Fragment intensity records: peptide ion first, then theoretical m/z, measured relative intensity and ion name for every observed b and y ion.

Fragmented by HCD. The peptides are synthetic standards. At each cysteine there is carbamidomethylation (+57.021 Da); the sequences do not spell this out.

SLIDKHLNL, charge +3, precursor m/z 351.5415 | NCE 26
132.102 999 "y1"; 201.123 132 "b2"; 370.208 34 "y6++"; 404.240 59 "b7++"; 426.751 129 "y7++"
496.288 57 "y4"; 624.383 39 "y5"; 739.410 175 "y6"

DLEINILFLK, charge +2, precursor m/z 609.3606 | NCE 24
147.113 225 "y1"; 229.118 999 "b2"; 260.197 124 "y2"; 358.161 740 "b3"; 407.265 371 "y3"
471.245 242 "b4"; 520.349 269 "y4"; 698.372 264 "b6"; 747.476 690 "y6"; 860.560 776 "y7"
989.603 875 "y8"

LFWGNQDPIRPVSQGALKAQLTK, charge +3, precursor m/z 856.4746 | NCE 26
147.113 83 "y1"; 248.160 54 "y2"; 261.160 261 "b2"; 447.239 104 "b3"; 504.261 124 "b4"
560.340 78 "y5"; 572.838 61 "y11++"; 614.317 78 "b10++"; 618.303 94 "b5"; 670.898 154 "y13++"
688.435 74 "y6"; 748.949 156 "y14++"; 854.017 833 "y16++"; 861.389 182 "b7"; 911.531 437 "y17++"
975.560 114 "y18++"; 1032.582 306 "y19++"; 1061.092 999 "y20++"; 1154.132 790 "y21++"; 1227.666 94 "y22++"

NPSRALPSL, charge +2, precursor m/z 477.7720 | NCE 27
132.102 122 "y1"; 212.103 38 "b2"; 219.134 53 "y2"; 228.122 2 "b4++"; 263.640 7 "b5++"
299.135 4 "b3"; 316.187 850 "y3"; 320.182 91 "b6++"; 368.709 127 "b7++"; 412.225 79 "b8++"
420.751 300 "y8++"; 429.271 25 "y4"; 455.236 27 "b4"; 526.273 56 "b5"; 639.357 999 "b6"
656.409 33 "y6"; 743.441 101 "y7"; 823.442 155 "b8"; 840.494 39 "y8"